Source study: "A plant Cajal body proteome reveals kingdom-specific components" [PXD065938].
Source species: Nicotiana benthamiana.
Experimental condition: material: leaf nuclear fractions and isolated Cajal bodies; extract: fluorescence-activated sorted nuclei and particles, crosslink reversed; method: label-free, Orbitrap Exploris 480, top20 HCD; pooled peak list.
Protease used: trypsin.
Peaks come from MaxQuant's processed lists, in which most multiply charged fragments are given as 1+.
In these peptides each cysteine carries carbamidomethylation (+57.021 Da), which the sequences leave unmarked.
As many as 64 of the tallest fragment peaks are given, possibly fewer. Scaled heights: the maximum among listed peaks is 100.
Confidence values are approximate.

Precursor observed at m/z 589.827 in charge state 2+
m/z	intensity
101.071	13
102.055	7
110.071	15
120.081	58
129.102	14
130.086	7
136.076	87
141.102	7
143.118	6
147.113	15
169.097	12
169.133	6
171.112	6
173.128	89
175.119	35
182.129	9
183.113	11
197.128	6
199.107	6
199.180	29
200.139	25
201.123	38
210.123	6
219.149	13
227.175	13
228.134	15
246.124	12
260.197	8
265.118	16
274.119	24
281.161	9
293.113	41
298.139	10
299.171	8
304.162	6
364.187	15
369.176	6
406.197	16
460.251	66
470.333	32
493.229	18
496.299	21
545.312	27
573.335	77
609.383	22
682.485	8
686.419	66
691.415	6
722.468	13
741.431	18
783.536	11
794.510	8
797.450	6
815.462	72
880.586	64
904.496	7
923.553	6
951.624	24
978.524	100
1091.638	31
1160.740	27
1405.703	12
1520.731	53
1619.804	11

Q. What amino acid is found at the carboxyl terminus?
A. R (arginine).

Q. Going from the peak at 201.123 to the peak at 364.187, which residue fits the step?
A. Delta = 163.064; match: tyrosine (Y) (residue mass 163.063).

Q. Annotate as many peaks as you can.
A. 175.119 y1+ | 304.162 y2+ | 460.251 y4+ | 573.335 y5+ | 686.419 y6+ | 815.462 y7+ | 978.524 y8+ | 201.123 b2+ | 364.187 b3+ | 493.229 b4+ | 797.450 y7-H2O+ | 183.113 b2-H2O+ | 173.128 a2+ | 143.118 internal LG-CO | 171.112 internal LG | 199.180 internal IL-CO | 227.175 internal IL | 265.118 internal YE-CO | 293.113 internal YE | 406.197 internal LYE | 102.055 imm. E | 136.076 imm. Y

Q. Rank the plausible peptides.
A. SLYEILGVER
How sure: 99%
Also possible: none found

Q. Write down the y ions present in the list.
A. y1, y2, y4, y5, y6, y7 and y8.

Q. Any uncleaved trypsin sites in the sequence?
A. No.